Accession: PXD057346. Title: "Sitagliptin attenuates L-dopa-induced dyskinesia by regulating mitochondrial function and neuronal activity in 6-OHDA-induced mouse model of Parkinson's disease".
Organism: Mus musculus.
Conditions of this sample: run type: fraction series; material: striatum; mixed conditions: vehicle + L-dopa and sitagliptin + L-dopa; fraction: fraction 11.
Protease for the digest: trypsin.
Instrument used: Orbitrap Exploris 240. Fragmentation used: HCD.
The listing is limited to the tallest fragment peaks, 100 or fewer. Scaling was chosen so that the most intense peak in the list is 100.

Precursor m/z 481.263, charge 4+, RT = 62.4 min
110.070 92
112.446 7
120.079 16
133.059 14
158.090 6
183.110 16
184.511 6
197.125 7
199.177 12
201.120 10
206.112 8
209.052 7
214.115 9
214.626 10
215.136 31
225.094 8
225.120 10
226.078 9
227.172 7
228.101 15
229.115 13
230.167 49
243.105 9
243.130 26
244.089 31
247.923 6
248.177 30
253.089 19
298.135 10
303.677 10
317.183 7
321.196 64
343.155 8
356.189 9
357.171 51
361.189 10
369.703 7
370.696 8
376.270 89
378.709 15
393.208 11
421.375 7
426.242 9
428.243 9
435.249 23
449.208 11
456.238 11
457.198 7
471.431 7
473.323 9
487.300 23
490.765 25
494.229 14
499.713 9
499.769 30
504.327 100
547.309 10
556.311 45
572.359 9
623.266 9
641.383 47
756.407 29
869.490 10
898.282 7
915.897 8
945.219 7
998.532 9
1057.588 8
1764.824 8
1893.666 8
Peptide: IDQVNQLLELDHQK[TMT6plex] (confident)
Modifications: a TMT 6/10/11-plex tag on K14
Monoisotopic mass: 1921.0472 Da
Intensity explained: 75%
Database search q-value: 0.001
Organism: Mus musculus
Observed mass: 1921.023 Da
Peak assignments: 376.27 is y1; 504.33 is y2; 641.38 is y3; 321.20 is y3 2+; 756.41 is y4; 378.71 is y4 2+; 869.49 is y5; 435.25 is y5 2+; 998.53 is y6; 499.77 is y6 2+; 556.31 is y7 2+; 229.12 is b2; 357.17 is b3; 456.24 is b4; 487.30 is y2-NH3; 369.70 is y4-H2O 2+; 426.24 is y5-H2O 2+; 490.77 is y6-H2O 2+; 547.31 is y7-H2O 2+; 201.12 is a2; 428.24 is a4; 199.18 is LL-CO internal; 214.12 is VN internal; 215.14 is LE-CO internal; 225.09 is DH-CO internal; 225.12 is LE-H2O internal; 227.17 is LL internal; 243.11 is NQ internal; 243.13 is LE internal; 244.09 is DQ internal; 253.09 is DH internal; 343.16 is DQV internal; 356.19 is NQL internal; 457.20 is DQVN internal; 494.23 is LDHQ internal; 110.07 is immonium H; 230.17 is intact tag